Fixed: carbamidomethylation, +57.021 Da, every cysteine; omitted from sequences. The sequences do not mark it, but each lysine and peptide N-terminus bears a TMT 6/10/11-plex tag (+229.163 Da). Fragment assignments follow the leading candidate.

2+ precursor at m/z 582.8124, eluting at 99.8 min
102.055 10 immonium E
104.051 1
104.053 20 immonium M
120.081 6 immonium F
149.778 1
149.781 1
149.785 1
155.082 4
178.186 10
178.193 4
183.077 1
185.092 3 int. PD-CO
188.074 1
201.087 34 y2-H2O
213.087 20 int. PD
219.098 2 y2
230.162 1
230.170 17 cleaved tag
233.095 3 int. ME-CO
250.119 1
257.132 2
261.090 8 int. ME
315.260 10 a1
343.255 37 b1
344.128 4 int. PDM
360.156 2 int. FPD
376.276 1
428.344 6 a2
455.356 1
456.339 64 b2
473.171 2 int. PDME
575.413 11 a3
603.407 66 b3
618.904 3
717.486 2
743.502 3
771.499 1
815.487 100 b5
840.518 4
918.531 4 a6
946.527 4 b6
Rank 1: LLFPDMEA
Estimated confidence: fairly high, 95%
Modified residues: only the fixed ones | Monoisotopic mass: 1163.6099 Da | Mass error: +0.3 ppm | Backbone bonds with an ion: 5 of 7 | From protein: Complement C1q subcomponent subunit B (C1QB, P02746) | Organism: Homo sapiens | Observed mass: 1163.610 Da | Termini: one end was not made by the enzyme | Order not fixed by the main ion series: P4-D5, E7-A8

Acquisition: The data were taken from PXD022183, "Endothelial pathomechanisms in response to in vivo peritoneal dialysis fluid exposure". The sample was sourced from Homo sapiens. The digest was prepared with trypsin. Run on Q Exactive, fragmented with HCD.